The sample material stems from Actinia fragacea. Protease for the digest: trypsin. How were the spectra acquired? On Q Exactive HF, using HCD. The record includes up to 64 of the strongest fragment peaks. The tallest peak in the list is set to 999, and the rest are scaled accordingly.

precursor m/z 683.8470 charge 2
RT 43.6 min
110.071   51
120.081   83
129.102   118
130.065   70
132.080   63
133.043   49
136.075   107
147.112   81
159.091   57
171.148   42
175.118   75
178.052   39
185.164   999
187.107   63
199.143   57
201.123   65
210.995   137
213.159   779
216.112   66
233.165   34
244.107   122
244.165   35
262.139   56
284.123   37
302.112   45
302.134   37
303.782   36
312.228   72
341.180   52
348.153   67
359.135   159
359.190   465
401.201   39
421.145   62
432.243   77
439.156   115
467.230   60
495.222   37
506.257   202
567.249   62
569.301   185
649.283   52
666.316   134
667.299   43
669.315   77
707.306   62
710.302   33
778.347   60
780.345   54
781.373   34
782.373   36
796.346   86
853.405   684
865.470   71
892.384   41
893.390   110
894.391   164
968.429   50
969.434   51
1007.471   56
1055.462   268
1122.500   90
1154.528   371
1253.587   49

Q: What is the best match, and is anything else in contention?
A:
1. IVVSDPSYFPDK, probability 99%

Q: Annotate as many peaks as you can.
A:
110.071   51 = ?
120.081   83 = imm F
129.102   118 = y1-H2O
130.065   70 = ?
132.080   63 = ?
133.043   49 = ?
136.075   107 = imm Y
147.112   81 = y1
159.091   57 = ?
171.148   42 = int. VV-CO
175.118   75 = ?
178.052   39 = ?
185.164   999 = a2
187.107   63 = int. VS
199.143   57 = int. VV
201.123   65 = ?
210.995   137 = ?
213.159   779 = b2
216.112   66 = ?
233.165   34 = ?
244.107   122 = ?
244.165   35 = ?
262.139   56 = y2
284.123   37 = int. VSD-H2O
302.112   45 = ?
302.134   37 = int. VSD
303.782   36 = ?
312.228   72 = b3
341.180   52 = y3-H2O
348.153   67 = int. PSY
359.135   159 = ?
359.190   465 = y3
401.201   39 = int. VVSD
421.145   62 = ?
432.243   77 = ?
439.156   115 = ?
467.230   60 = ?
495.222   37 = int. PSYF
506.257   202 = y4
567.249   62 = ?
569.301   185 = ?
649.283   52 = ?
666.316   134 = ?
667.299   43 = ?
669.315   77 = y5
707.306   62 = ?
710.302   33 = ?
778.347   60 = ?
780.345   54 = ?
781.373   34 = ?
782.373   36 = ?
796.346   86 = ?
853.405   684 = y7
865.470   71 = ?
892.384   41 = ?
893.390   110 = ?
894.391   164 = ?
968.429   50 = y8
969.434   51 = y8 M+1
1007.471   56 = ?
1055.462   268 = y9
1122.500   90 = ?
1154.528   371 = y10
1253.587   49 = y11
Further peaks fit a co-eluting peptide: GWDINASDVAC[Carbamidomethyl]R [z=2] - y1 175.118, b2 244.107, b3 359.135, y6 707.306, y7 778.347, y8 892.384